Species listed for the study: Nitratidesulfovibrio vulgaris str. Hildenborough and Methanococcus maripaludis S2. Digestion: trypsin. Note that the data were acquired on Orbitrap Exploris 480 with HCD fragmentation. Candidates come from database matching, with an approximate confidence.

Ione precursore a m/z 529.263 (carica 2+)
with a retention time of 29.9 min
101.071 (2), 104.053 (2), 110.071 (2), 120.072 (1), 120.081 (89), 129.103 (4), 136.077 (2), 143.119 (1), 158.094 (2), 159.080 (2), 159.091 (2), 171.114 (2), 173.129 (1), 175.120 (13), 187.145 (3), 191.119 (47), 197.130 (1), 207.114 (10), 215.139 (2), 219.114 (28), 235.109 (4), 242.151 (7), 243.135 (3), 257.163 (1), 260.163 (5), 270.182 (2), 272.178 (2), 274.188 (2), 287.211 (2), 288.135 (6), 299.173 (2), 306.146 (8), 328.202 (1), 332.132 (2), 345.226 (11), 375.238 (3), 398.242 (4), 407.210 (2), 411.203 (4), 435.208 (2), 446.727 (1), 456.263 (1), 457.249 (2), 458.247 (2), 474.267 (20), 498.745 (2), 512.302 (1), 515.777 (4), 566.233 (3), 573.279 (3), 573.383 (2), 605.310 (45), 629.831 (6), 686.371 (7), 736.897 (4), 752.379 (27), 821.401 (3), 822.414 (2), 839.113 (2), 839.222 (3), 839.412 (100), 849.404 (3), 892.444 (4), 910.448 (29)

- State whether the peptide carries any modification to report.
  No, nothing to report.

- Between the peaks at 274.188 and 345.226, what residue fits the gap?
  A residue mass of 71.037, that of alanine (A), matches the observed gap of 71.038.

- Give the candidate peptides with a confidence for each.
  FASFMEAVR
Confidence in the match: very strong

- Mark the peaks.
  immonium M	104.053
immonium F	120.081
internal-AV-CO	143.119
y1-NH3+	158.094
internal-AV	171.114
y1+	175.120
a2+	191.119
internal-SF-CO	207.114
b2+	219.114
internal-SF	235.109
y2-NH3+	257.163
y2+	274.188
b3-H2O+	288.135
b3+	306.146
y3-NH3+	328.202
internal-MEA	332.132
y3+	345.226
y7-H2O++	411.203
b4-H2O+	435.208
y8-H2O++	446.727
y4-H2O+	456.263
y4+	474.267
y5+	605.310
y6+	752.379
y7-H2O+	821.401
y7+	839.412
y8-H2O+	892.444
y8+	910.448

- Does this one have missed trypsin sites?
  It has none.

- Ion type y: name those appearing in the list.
  y1, y2, y3, y4, y5, y6, y7 and y8.